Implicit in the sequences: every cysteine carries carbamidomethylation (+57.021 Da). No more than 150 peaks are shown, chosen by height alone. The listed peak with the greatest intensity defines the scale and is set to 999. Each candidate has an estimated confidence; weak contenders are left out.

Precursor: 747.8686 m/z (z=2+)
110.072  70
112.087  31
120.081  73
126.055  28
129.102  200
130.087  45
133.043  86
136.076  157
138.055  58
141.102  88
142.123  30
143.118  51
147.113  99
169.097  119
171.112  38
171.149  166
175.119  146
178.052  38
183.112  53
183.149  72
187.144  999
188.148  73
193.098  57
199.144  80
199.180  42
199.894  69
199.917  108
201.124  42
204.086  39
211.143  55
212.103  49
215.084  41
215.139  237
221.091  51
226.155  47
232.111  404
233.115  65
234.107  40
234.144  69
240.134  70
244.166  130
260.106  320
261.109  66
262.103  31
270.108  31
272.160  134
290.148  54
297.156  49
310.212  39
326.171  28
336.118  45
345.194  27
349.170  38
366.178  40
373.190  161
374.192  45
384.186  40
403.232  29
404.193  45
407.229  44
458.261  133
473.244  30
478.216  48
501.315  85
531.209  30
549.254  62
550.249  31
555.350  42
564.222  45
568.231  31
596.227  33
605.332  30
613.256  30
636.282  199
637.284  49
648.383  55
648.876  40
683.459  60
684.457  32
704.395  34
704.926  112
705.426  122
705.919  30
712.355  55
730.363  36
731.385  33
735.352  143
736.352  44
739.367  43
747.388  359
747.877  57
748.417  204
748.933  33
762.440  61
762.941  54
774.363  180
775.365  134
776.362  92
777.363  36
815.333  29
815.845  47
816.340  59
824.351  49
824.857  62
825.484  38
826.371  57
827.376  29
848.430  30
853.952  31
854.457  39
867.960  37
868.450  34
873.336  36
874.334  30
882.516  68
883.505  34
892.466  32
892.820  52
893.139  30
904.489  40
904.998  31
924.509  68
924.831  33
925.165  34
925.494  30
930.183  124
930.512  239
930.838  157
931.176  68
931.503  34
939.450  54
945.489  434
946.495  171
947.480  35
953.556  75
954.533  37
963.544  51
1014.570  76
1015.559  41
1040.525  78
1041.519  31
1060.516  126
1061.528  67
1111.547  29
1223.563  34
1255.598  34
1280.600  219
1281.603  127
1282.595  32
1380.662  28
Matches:
1) TIGYDPIVSAEDSK, probability 99%
Mods: none; Chemical formula: C65H103N15O25; Error: -1.5 ppm; Intensity explained: 34%; Cleavages seen: 12 of 13; Protein's organism: Tenebrio molitor; Neutral mass: 1493.723 Da; Residues the ladder does not order: T1-I2
Annotation: 129.102 -> y1-H2O | 130.087 -> y1-NH3 | 136.076 -> immonium Y | 147.113 -> y1 | 187.144 -> a2 | 188.148 -> a2 isotope | 215.139 -> b2 | 234.144 -> y2 | 244.166 -> a3 | 272.160 -> b3 | 310.212 -> internal-PIV | 326.171 -> internal-DPI | 336.118 -> internal-GYD | 349.170 -> y3 | 473.244 -> y9++ | 478.216 -> y4 | 549.254 -> y5 | 550.249 -> b5 | 636.282 -> y6 | 637.284 -> y6 isotope | 735.352 -> y7 | 736.352 -> y7 isotope | 848.430 -> y8 | 945.489 -> y9 | 946.495 -> y9 isotope | 1060.516 -> y10 | 1061.528 -> y10 isotope | 1223.563 -> y11 | 1280.600 -> y12 | 1281.603 -> y12 isotope

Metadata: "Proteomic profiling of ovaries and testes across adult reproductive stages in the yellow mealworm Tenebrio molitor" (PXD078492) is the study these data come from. Species: Tenebrio molitor. Sample details: material: ovary; time: 1 days post-eclosion. Protease used: trypsin. The measurements used Q Exactive HF as the mass spectrometer and HCD for fragmentation.